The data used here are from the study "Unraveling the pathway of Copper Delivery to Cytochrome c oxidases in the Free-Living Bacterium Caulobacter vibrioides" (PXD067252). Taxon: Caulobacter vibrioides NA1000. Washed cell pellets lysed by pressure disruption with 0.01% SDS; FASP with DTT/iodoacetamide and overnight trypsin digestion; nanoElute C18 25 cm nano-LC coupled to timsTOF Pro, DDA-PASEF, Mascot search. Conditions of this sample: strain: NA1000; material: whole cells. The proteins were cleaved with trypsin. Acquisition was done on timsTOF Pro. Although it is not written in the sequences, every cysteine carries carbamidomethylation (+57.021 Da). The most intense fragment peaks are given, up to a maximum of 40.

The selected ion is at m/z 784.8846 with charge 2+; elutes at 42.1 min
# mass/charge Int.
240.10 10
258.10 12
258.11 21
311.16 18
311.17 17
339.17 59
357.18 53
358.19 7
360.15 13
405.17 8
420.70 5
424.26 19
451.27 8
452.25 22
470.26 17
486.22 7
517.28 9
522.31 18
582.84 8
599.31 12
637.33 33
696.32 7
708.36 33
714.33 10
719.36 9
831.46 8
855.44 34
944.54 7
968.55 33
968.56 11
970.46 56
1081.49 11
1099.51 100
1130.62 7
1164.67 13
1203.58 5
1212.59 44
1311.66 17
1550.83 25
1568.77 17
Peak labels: y3 at 451.27 | y4 at 522.31 | y5 at 637.33 | y6 at 708.36 | y7 at 855.44 | y8 at 970.46 | y9 at 1099.51 | y10 at 1212.59 | y11 at 1311.66 | b2 at 258.11 | b3 at 357.18 | b4 at 470.26 | b5 at 599.31 | b6 at 714.33 | y9-H2O at 1081.49 | b2-H2O at 240.10 | b3-H2O at 339.17 | b4-H2O at 452.25 | b6-H2O at 696.32 | precursor at 1568.77
Sequence: EQVIEDFADAYLR
Match probability: 99%
PTMs: none; Elemental formula: C70H105N17O24; Calculated monoisotopic mass: 1567.7518 Da; Mass error: +1.8 ppm; Matched intensity: 71%; From protein: tRNA-specific 2-thiouridylase MnmA (mnmA, P58074); Measured neutral mass: 1567.755 Da; Order not fixed by the main ion series: E1-Q2, Y11-R13
Likely co-fragmented peptide: QFEPVPQLLENVR, 2+, precursor 784.93. Ions: b3 at 405.17 | y4 at 517.28 | y8 at 968.55 | y10 at 1164.67